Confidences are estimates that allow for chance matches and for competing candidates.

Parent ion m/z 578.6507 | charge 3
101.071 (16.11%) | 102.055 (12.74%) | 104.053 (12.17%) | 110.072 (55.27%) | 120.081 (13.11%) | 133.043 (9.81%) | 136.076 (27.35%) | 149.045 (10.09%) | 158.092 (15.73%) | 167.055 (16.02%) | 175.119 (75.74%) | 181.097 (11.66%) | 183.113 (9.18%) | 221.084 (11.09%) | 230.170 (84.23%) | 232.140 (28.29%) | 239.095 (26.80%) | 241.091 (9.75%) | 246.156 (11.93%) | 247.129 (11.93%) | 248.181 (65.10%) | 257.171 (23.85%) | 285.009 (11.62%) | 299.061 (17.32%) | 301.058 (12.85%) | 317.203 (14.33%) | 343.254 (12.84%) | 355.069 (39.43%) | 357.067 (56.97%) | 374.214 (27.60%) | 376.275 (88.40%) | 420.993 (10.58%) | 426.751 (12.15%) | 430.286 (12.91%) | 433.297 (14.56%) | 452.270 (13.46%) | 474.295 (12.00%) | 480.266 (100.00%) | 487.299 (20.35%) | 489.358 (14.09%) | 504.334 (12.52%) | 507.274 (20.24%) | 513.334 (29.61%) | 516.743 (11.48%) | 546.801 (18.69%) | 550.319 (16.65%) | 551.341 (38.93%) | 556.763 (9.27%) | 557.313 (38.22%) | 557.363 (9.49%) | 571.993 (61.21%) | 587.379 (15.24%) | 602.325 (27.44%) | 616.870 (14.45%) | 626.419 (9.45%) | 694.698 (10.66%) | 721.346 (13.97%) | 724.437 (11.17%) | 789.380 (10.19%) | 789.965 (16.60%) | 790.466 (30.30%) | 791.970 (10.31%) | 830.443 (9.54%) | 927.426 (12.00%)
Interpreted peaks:
376.275 → y1 +K[TMT6plex]
513.334 → y2 +H
257.171 → y2^2
626.419 → y3 +L
317.203 → b1 +[TMT6plex]-S
430.286 → b2 +I
830.443 → b6
557.313 → prec-CH4SO^3
102.055 → imm E
104.053 → imm M
110.072 → imm H
230.170 → intact tag
Leading candidate: [TMT6plex]-SIPESSMM[Oxidation]LHK[TMT6plex] (60%) or [TMT6plex]-SIPESSM[Oxidation]MLHK[TMT6plex] (35%)
The doubt is over which residue is modified.

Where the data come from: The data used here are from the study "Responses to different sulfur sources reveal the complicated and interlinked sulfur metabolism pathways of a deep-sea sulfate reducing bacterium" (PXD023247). Sample origin: Oceanidesulfovibrio marinus. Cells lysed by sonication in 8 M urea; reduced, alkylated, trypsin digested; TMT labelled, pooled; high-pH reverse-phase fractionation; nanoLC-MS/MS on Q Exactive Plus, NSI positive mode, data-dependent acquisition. Experimental condition: run type: fraction series; strain: CS1; material: cells. The proteins were cleaved with trypsin. The measurements used Q Exactive Plus as the mass spectrometer and HCD for fragmentation.